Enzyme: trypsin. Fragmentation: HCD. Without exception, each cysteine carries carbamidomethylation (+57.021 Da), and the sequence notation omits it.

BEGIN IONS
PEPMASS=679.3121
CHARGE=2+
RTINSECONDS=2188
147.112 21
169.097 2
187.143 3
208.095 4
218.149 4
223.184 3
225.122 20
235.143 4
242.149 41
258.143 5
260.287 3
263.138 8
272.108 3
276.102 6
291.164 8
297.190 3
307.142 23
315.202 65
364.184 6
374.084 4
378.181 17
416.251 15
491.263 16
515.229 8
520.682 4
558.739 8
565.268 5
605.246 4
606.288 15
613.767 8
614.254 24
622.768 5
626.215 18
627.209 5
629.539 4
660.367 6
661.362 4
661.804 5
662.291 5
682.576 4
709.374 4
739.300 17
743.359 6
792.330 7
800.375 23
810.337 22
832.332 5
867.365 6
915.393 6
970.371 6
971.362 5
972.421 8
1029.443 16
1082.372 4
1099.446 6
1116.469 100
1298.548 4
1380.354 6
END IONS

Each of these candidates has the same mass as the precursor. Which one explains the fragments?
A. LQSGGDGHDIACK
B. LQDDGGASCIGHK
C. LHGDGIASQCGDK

A, sequence LQSGGDGHDIACK.

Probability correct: 99%
Assignments:
ion	m/z
y(1)	147.112
b(2)-NH3	225.122
b(2)	242.149
y(2)	307.142
y(3)	378.181
y(4)	491.263
y(10)^2+	515.229
y(11)^2+	558.739
y(5)	606.288
y(12)-H2O^2+	613.767
y(12)-NH3^2+	614.254
y(12)^2+	622.768
y(6)	743.359
y(7)	800.375
b(9)	867.365
y(8)	915.393
y(9)	972.421
y(10)	1029.443
y(11)-NH3	1099.446
y(11)	1116.469